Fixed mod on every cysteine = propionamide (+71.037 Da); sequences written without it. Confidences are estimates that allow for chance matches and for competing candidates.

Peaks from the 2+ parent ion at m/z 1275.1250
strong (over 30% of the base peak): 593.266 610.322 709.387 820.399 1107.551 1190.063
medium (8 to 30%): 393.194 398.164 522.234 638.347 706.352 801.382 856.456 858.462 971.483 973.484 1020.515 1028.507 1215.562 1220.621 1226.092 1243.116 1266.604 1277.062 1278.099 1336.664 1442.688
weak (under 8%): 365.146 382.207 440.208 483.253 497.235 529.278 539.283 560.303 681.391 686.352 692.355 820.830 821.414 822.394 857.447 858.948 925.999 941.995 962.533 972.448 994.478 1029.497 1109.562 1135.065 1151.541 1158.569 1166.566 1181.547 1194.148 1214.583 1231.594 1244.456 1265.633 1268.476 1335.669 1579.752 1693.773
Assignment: VAPNDLVFDGWDISSLNLAEAM[Oxidation]R
Confidence: confident, 99%
Alternative assignments: nothing close
PTMs: oxidation on M22
Explained intensity: 68%
Cleavages seen: 17 of 22
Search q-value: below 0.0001
Precursor neutral mass: 2548.235 Da
Order not shown by the fragments: V1-A2, P3-N4, S15-L16, A21-R23
Interpreted peaks:
mz,ion
393.194,y3
522.234,y4
593.266,y5
706.352,y6
820.399,y7
1020.515,y9
1107.551,y10
1220.621,y11
1335.669,y12
1693.773,y15
1190.063,y21²⁺
382.207,b4
497.235,b5
610.322,b6
709.387,b7
856.456,b8
971.483,b9
1028.507,b10
1214.583,b11
1442.688,b13
1181.547,y21-NH3²⁺
692.355,b7-NH3
681.391,a7
1243.116,p-CH4SO²⁺
1266.604,p-NH3²⁺
398.164,int. APND
539.283,int. PNDLV
686.352,int. PNDLVF

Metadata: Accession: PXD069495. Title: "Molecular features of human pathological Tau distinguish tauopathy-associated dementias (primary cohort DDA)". The biological source of the sample is Homo sapiens. Experimental condition: material: cerebral cortex; clinical group: chronic traumatic encephalopathy; extract: sarkosyl-insoluble fraction. Protease used: trypsin. Analysis was carried out on timsTOF Pro.